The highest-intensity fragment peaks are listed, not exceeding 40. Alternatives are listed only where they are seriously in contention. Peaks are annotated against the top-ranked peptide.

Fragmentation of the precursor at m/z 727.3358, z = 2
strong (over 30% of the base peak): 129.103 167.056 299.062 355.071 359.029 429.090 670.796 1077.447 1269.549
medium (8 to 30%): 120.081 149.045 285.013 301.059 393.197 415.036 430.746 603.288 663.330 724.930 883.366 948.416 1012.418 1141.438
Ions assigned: 393.197 = y3; 883.366 = y7; 1012.418 = y8; 1141.438 = y9; 1269.549 = y10; 670.796 = y11++; 948.416 = y8-CH4SO; 1077.447 = y9-CH4SO
Best hit: IAKEEMETEM(ox)AR
Confidence in the match: fair
Next best: IAKEEM(ox)ETEMAR (speculative)
From protein: Cysteine desulfurase IscS (iscS, A0AA42QW76); Residues: 258-269; Protein's organism: Enterobacter cloacae; Precursor neutral mass: 1452.657 Da

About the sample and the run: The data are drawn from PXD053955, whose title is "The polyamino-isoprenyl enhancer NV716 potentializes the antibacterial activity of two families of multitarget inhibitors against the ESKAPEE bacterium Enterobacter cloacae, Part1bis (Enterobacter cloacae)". The sample originates from Enterobacter cloacae. The sample: strain: ATCC 23355; material: cell lysate; extract: streptavidin enrichment of click-labelled proteins. Cleavage enzyme: trypsin. For these measurements the instrument was Q Exactive Plus. Fragment peaks have been charge-reduced to 1+ wherever their charge could be determined.